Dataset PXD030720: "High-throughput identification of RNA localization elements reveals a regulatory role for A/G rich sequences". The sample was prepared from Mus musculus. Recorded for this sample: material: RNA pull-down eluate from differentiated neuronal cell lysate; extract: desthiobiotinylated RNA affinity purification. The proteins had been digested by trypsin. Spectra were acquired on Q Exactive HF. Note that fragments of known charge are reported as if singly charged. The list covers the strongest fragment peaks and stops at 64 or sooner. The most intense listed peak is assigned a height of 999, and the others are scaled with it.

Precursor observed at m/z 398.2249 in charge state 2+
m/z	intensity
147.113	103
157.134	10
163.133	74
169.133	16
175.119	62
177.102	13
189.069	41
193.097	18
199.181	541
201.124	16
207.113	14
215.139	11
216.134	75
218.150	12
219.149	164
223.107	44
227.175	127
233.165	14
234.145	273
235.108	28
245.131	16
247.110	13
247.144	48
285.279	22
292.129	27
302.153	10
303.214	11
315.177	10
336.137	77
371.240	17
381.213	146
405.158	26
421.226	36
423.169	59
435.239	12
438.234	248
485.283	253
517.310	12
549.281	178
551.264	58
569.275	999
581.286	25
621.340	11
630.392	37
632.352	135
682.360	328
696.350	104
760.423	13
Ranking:
1. IIMGFSK: secure, 99%
PTMs: none
Calculated mass: 794.4360 Da
Precursor error: -1.0 ppm
Bond coverage: 6 of 6
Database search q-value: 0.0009
Protein: Very-long-chain 3-oxoacyl-CoA reductase (Hsd17b12, O70503)
Taxon: Mus musculus
Precursor neutral mass: 794.435 Da
Matched peaks: 147.11: y1, 189.07: internal MG, 199.18: a2, 207.11: internal FS-CO, 216.13: y2-H2O, 227.18: b2, 234.15: y2, 235.11: internal FS, 245.13: internal IM, 292.13: internal GFS, 302.15: internal IMG, 336.14: internal MGF, 381.21: y3, 423.17: internal MGFS, 438.23: y4, 551.26: y5-H2O, 569.28: y5, 682.36: y6